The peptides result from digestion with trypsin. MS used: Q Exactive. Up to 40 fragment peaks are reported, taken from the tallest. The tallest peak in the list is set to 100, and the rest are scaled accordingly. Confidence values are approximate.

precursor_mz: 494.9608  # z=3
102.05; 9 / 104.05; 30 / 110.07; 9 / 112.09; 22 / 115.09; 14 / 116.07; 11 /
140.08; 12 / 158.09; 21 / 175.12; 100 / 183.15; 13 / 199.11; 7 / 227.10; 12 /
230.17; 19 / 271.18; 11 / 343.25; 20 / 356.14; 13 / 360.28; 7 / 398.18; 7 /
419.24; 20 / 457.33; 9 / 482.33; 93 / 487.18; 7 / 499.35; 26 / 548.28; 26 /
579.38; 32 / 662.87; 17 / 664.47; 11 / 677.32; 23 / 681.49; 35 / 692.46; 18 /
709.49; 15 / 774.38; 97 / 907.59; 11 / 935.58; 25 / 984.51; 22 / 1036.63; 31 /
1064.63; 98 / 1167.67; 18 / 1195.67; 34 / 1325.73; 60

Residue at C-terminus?
The residue is arginine (R).

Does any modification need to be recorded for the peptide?
Yes. Reportable: a TMT 6/10/11-plex tag on the N-terminus.

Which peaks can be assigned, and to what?
mz,ion
102.05,E immonium
104.05,M immonium
112.09,R-17 immonium
158.09,y1-17
175.12,y1
199.11,internal-PE-28
227.10,internal-PE
230.17,intact tag
271.18,y2-17
343.25,b1
356.14,internal-PEE
419.24,y3
482.33,b2-17
487.18,internal-PEEM
499.35,b2
548.28,y4
579.38,b3-17
677.32,y5
681.49,a4
692.46,b4-17
709.49,b4
774.38,y6
907.59,a6
935.58,b6
984.51,y8
1036.63,a7
1064.63,b7
1167.67,a8
1195.67,b8

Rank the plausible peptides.
[TMT6plex]-IRPLPEEMIR [firm]

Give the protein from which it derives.
Exosome complex component 10 (NEMVEDRAFT_v1g129645, A7SSB3), residues 388 to 397.

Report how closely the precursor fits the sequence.
Against the calculated m/z of 494.9603, the error is +1.0 ppm.